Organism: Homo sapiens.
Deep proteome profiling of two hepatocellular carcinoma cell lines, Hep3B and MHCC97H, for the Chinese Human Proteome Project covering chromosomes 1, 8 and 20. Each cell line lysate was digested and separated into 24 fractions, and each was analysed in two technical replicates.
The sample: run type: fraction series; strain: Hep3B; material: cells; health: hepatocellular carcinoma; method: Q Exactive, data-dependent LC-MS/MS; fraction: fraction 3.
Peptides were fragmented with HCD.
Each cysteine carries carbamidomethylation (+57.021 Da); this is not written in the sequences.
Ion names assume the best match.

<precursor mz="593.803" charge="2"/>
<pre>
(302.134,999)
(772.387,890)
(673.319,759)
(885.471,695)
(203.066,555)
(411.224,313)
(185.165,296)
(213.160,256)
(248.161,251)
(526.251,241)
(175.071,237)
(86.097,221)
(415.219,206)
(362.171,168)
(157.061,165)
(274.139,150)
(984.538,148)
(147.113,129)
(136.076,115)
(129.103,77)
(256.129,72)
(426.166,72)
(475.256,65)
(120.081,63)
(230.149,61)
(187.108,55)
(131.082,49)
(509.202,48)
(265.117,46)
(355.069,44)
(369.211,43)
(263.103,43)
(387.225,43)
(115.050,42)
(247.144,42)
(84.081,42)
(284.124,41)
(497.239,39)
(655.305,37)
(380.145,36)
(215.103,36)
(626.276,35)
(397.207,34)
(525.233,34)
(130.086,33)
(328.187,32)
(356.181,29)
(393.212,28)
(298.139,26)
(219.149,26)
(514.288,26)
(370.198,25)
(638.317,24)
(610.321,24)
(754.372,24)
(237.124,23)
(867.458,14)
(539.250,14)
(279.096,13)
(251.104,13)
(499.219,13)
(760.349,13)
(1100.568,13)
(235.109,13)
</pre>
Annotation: {"y1": 147.113, "y2": 248.161, "y3": 411.224, "y4": 526.251, "y5": 673.319, "y6": 772.387, "y7": 885.471, "y8": 984.538, "b2": 203.066, "b3": 302.134, "b4": 415.219, "b5": 514.288, "y1-H2O": 129.103, "y1-NH3": 130.086, "y2-H2O": 230.149, "y3-H2O": 393.212, "y5-H2O": 655.305, "y6-H2O": 754.372, "y7-H2O": 867.458, "b3-H2O": 284.124, "b4-H2O": 397.207, "a2": 175.071, "a3": 274.139, "a4": 387.225, "internal VL-CO": 185.165, "internal DV-CO": 187.108, "internal VL": 213.160, "internal DV": 215.103, "internal VF-CO": 219.149, "internal FD-CO": 235.109, "internal YT-CO": 237.124, "internal VF": 247.144, "internal DY-CO": 251.104, "internal FD": 263.103, "internal YT": 265.117, "internal DY": 279.096, "internal DVL": 328.187, "internal VFD": 362.171, "internal DYT": 380.145, "internal FDY": 426.166, "internal LVFD": 475.256, "internal VFDY": 525.233, "imm(K-NH3)": 84.081, "imm(L/I)": 86.097, "imm(F)": 120.081, "imm(Y)": 136.076}
Proposed peptide: SDVLVFDYTK
P(correct): 99%
Modifications: none
Chemical formula: C55H83N11O18
Monoisotopic mass: 1185.5918 Da
Cleavages seen: 8 of 9
Observed mass: 1185.591 Da
Order not fixed by the main ion series: S1-D2